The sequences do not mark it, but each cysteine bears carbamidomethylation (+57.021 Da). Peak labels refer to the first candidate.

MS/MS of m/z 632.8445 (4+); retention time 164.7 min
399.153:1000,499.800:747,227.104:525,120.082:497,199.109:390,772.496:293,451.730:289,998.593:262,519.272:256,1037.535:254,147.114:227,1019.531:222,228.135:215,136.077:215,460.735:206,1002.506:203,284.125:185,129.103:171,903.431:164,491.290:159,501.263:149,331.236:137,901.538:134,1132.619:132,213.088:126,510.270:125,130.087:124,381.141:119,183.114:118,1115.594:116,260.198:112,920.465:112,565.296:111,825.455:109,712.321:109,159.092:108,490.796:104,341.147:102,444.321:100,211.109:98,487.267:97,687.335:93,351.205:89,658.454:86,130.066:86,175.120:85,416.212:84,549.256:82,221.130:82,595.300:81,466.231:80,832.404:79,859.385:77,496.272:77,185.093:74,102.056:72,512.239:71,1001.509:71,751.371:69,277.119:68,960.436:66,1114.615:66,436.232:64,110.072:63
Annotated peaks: 147.114 (y1 +K) | 260.198 (y2 +L) | 331.236 (y3 +A) | 444.321 (y4 +L) | 658.454 (y6 +TL) | 772.496 (y7 +N) | 901.538 (y8 +E) | 998.593 (y9 +P) | 499.800 (y9(2+)) | 920.465 (b9) | 460.735 (b9(2+)) | 1019.531 (b10 +V) | 510.270 (b10(2+)) | 1132.619 (b11 +I) | 129.103 (y1-H2O) | 130.087 (y1-NH3) | 490.796 (y9-H2O(2+)) | 491.290 (y9-NH3(2+)) | 832.404 (b8-NH3) | 416.212 (b8-H2O(2+)) | 903.431 (b9-NH3) | 451.730 (b9-H2O(2+)) | 1002.506 (b10-NH3) | 501.263 (b10-H2O(2+)) | 1114.615 (b11-H2O) | 1115.594 (b11-NH3) | 185.093 (internal DP-CO) | 199.109 (internal PE-CO) | 213.088 (internal DP) | 227.104 (internal PE) | 228.135 (internal IN) | 284.125 (internal PEG) | 341.147 (internal PEN) | 399.153 (internal PEGD) | 436.232 (internal HINA) | 102.056 (imm(E)) | 110.072 (imm(H))
Peptide call: QAAVDHINAVIPEGDPENTLLALK [90%]
PTMs: none
Cleavages seen: 11 of 23
Protein: Ras GTPase-activating-like protein IQGAP2 (IQGAP2, Q13576)
Measured neutral mass: 2527.349 Da
Order taken from the database: Q1-A9, P12-D15, T19-L20

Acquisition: Species of origin: Homo sapiens. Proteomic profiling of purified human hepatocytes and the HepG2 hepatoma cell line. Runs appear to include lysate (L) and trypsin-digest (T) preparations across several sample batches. Sample conditions: method: Q Exactive, LC-MS/MS. enzyme=trypsin. Fragment ions were generated by HCD.